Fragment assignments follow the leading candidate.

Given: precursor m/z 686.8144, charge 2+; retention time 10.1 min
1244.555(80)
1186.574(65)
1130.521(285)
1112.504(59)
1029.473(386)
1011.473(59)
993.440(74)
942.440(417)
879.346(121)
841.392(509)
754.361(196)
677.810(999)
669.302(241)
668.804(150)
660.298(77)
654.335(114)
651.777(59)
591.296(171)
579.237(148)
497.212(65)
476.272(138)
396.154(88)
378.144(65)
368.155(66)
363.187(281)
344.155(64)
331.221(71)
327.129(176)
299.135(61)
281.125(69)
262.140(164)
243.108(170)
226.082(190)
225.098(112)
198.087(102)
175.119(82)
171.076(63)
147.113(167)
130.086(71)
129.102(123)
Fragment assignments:
m/z 147.11: y1+
m/z 262.14: y2+
m/z 363.19: y3+
m/z 476.27: y4+
m/z 591.30: y5+
m/z 754.36: y6+
m/z 841.39: y7+
m/z 942.44: y8+
m/z 1029.47: y9+
m/z 1130.52: y10+
m/z 1244.56: y11+
m/z 243.11: b2+
m/z 344.16: b3+
m/z 129.10: y1-H2O+
m/z 130.09: y1-NH3+
m/z 1112.50: y10-H2O+
m/z 225.10: b2-H2O+
m/z 226.08: b2-NH3+
m/z 327.13: b3-NH3+
m/z 879.35: b8-H2O+
m/z 677.81: prec-H2O++
Top candidate: QNTSTSYDITDK
Match probability: 0.99
Formula: C56H89N15O25
Calculated mass: 1371.6154 Da
Precursor error: -0.8 ppm
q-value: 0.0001
Precursor neutral mass: 1371.614 Da

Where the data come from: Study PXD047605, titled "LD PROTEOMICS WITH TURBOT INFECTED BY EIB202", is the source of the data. Sample source (organism): Scophthalmus maximus. Experimental condition: material: liver lipid droplets; time: 48 hours post-injection; treatment: PBS injection (control). Cleavage enzyme: trypsin. Peptides were fragmented with HCD and the spectra were recorded on Q Exactive HF.